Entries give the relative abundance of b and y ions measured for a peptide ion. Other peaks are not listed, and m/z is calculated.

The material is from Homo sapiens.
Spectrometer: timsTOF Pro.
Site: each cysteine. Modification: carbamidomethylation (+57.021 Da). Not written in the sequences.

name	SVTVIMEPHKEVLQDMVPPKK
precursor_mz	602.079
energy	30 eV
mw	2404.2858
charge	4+
    Peak m/z    intensity   Annotation
     275.208          544           y2
     288.155          999           b3
     372.261          405           y3
     469.313          164           y4
     500.308          468           b5
     568.382          835           y5
     774.932          455        y13²⁺
     814.449          354           y7
     823.458          461        y14²⁺
     942.508          480           y8
     953.500          335        y16²⁺
    1010.042          689        y17²⁺

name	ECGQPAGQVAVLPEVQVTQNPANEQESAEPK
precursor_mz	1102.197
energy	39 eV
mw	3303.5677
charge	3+
    Peak m/z    intensity   Annotation
     244.166          823           y2
     373.208          328           y3
     475.161          435           b4
     531.277          602           y5
     600.281          999        y11²⁺
     643.250          442           b6
     657.302          801        y12²⁺
     660.320          442           y6
     700.272          633           b7
     721.331          602        y13²⁺
     771.855          572        y14²⁺
     788.378          579           y7
     821.389          709        y15²⁺
     828.331          610           b8
     917.421           76           y8
     927.399          381           b9
     934.953          503        y17²⁺
     998.436          343          b10
     999.474          343        y18²⁺
    1031.464           69           y9
    1048.000          671        y19²⁺
    1097.504          534          b11
    1104.543          442        y20²⁺
    1199.554          412          y11
    1210.589          587          b12
    1313.597           84          y12
    1441.655          153          y13
    1535.752          191          b15

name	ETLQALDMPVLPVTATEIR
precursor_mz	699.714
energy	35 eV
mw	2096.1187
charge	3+
    Peak m/z    intensity   Annotation
     472.240          999           b4
     500.295          934         y9²⁺
     518.293          760           y4
     589.330          608           y5
     656.361          532           b6
     690.378          782           y6
     771.388          684           b7
     886.499          630           y8
     902.429          565           b8

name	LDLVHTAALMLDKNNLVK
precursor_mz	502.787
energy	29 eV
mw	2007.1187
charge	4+
    Peak m/z    intensity   Annotation
     578.330          999           b5
     587.351          939           y5
     715.446          969           y6
     821.452          757           b8
     830.473          696           y7
     943.557          379           y8

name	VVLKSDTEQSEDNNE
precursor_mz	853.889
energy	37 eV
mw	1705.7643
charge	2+
    Peak m/z    intensity   Annotation
     312.228          639           b3
     376.146          819           y3
     440.323          738           b4
     491.173          801           y4
     527.355          585           b5
     620.216          531           y5
     642.382          702           b6
     707.248          621           y6
     743.430          513           b7
     835.306          999           y7
     872.472          198           b8
     964.349          279           y8
    1000.531          252           b9
    1087.563          846          b10
    1216.606          297          b11

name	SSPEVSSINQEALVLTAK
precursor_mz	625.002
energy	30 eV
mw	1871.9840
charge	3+
    Peak m/z    intensity   Annotation
     319.198          637           y3
     401.167          475           b4
     432.282          733           y4
     486.790          250         y9²⁺
     500.235          942           b5
     531.350          999           y5
     644.434          483           y6
     715.471          443           y7
     844.514          467           y8
     972.572          330           y9
    1029.485          370          b10
    1158.527          330          b11